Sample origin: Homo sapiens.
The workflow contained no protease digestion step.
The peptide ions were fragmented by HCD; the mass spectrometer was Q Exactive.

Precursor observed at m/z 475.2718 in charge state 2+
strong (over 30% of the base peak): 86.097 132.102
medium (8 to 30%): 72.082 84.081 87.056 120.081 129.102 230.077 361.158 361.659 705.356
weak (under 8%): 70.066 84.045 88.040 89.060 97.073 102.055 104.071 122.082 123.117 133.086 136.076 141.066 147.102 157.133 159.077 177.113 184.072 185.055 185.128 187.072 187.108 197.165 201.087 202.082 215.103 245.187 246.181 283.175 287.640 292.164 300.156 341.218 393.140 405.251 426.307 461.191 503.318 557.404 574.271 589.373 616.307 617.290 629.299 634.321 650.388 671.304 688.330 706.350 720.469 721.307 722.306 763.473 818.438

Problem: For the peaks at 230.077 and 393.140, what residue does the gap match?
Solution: That is a gap of 163.063, so it matches tyrosine (Y) (residue mass 163.063).

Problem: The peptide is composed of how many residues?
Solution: Residue count: 8.

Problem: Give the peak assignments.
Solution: y1 +L at 132.102 | y2 +L at 245.187 | y5 +KIA at 557.404 | y6 +Y at 720.469 | b2 +ND at 230.077 | b3 +Y at 393.140 | b5 +KI at 634.321 | b6 +A at 705.356 | b7 +L at 818.438 | b5-18 at 616.307 | b5-17 at 617.290 | b6-17 at 688.330 | a1 at 87.056 | a2 at 202.082 | int. IA-28 at 157.133 | int. IA at 185.128 | int. YK at 292.164 | int. YKI at 405.251 | int. KIAL at 426.307 | immonium K-17 at 84.081 | immonium L/I at 86.097 | immonium D at 88.040 | immonium Y at 136.076

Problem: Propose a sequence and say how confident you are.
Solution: NDYKIALL
Assignment confidence: 95%

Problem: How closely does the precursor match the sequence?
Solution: The expected m/z is 475.2713, making the error +1.1 ppm.

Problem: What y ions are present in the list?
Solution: y1, y2, y5 and y6.

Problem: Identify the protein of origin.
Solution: Mediator of RNA polymerase II transcription subunit 23 (MED23, Q9ULK4), residues 470 to 477.

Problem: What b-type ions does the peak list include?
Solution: b2, b3, b5, b6 and b7.